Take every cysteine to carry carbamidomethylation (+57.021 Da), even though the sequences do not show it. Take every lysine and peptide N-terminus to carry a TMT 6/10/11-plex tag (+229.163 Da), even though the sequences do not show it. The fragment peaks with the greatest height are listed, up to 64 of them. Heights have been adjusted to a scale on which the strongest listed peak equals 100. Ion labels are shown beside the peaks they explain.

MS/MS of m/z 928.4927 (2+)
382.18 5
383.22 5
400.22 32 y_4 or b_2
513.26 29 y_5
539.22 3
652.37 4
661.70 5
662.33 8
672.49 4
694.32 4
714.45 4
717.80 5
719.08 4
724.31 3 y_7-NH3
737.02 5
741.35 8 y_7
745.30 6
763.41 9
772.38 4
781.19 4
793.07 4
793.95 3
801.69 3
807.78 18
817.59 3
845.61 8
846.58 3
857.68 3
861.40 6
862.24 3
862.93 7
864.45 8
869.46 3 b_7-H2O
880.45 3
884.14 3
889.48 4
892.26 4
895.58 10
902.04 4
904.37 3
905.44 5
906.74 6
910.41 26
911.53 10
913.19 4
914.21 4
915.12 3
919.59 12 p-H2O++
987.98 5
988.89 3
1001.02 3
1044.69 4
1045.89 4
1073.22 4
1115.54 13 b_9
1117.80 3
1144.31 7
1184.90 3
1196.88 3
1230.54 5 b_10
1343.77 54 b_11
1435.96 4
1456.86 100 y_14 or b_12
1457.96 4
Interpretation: GIETGAEDIDILPNGL (low)

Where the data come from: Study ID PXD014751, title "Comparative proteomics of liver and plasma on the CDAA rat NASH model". Organism of origin: Rattus norvegicus. Liver homogenised, or plasma depleted of six abundant proteins; SDS denaturation, TCEP/iodoacetamide, acetone precipitation, trypsin/LysC digest, TMT labelling, high-pH reversed-phase fractionation into 8 fractions; nanoLC C18 75 cm, Orbitrap Fusion Lumos SPS-MS3. Digestion enzyme: trypsin. The fragmentation method was CID, and the measurements were made on Orbitrap Fusion Lumos. Fragments were measured at unit resolution, so match them within 0.5 m/z.